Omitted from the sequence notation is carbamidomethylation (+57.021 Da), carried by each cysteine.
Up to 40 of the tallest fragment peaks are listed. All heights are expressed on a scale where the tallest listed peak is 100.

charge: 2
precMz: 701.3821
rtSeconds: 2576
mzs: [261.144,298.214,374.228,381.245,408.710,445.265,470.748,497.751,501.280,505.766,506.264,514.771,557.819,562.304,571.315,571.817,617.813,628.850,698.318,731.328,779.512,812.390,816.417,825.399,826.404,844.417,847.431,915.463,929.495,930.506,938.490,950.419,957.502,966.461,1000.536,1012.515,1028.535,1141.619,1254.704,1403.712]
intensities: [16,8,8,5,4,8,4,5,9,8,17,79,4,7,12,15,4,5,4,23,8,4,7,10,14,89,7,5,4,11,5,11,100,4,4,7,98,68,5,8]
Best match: KGNTSENLIALLE
Confidence: secure, 99%
Chemical formula: C60H104N16O22 | Theoretical neutral mass: 1400.7511 Da | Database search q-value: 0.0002 | Protein: Small ribosomal subunit protein uS4 (rpsD, B8H053) | Neutral mass: 1400.750 Da | Termini: one end was not made by the enzyme | Order not shown by the fragments: K1-N7
Peak labels: y2 = 261.144, LIA internal = 298.214, y3 = 374.228, y4 = 445.265, b10-H2O(2+) = 505.766, b10(2+) = 514.771, b11-H2O(2+) = 562.304, b11(2+) = 571.315, b11(2+)+i = 571.817, b7 = 731.328, a8 = 816.417, b8-H2O = 826.404, b8 = 844.417, b9 = 957.502, a10 = 1000.536, b10 = 1028.535, b11 = 1141.619, b12 = 1254.704

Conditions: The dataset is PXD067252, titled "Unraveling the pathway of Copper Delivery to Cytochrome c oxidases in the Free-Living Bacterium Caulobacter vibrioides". Taxonomy: Caulobacter vibrioides NA1000. Sample conditions: strain: NA1000; material: whole cells. The digestion used trypsin. The spectra were recorded on timsTOF Pro.